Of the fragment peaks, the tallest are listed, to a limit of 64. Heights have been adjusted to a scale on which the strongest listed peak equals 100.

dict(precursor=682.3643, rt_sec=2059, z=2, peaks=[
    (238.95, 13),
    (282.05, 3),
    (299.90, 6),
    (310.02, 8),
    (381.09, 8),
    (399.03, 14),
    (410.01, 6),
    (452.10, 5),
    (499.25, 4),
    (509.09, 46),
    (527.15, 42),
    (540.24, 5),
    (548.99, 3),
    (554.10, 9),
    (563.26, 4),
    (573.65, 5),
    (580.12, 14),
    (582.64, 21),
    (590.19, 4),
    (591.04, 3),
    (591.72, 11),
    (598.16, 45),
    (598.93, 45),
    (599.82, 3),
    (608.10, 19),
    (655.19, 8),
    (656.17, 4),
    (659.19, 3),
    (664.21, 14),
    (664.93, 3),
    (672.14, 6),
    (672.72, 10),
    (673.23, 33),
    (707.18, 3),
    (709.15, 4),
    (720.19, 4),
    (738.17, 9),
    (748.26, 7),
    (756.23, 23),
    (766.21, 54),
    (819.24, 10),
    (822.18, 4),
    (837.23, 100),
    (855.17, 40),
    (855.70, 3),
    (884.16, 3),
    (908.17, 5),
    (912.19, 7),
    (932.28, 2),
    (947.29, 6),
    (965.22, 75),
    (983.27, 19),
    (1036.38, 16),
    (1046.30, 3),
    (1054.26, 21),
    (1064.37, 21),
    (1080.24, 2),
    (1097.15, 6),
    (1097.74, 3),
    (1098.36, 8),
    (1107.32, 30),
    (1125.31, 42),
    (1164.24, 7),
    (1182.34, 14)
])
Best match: VSIVGAAGTVGAAAGY 0.99
PTMs: none | Formula: C60H98N16O20 | Calculated mass: 1362.7143 Da | Error: -0.2 ppm | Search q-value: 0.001 | Organism: Halobacterium salinarum | Order not shown by the fragments: V1-I3
Assigned peaks: y2 (238.95), b3-H2O (282.05), b3 (299.90), y3 (310.02), b4 (399.03), y5 (452.10), a6 (499.25), y6 (509.09), b6 (527.15), b7-H2O (580.12), y7-H2O (590.19), b7 (598.16), y7 (608.10), b8 (655.19), b8 iso1 (656.17), precursor-H2O²⁺ (673.23), y8 (709.15), b9-H2O (738.17), y9-H2O (748.26), b9 (756.23), y9 (766.21), y10-H2O (819.24), y10 (837.23), b10 (855.17), y11 (908.17), b11 (912.19), y12-H2O (947.29), y12 (965.22), b12 (983.27), b13-H2O (1036.38), y13-H2O (1046.30), b13 (1054.26), y13 (1064.37), b14 (1125.31), b15 (1182.34)

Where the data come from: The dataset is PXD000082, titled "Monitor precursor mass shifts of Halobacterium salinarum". Species in the dataset: Halobacterium salinarum and Homo sapiens. Experimental condition: strain: NRC-1; material: gas vesicle-depleted cell lysate; medium: complex Halobacterium medium with trace metals (CM+). The proteins had been digested by trypsin. Spectra were acquired by CID fragmentation; the instrument was LTQ Orbitrap. Fragment m/z values are accurate only to about 0.5.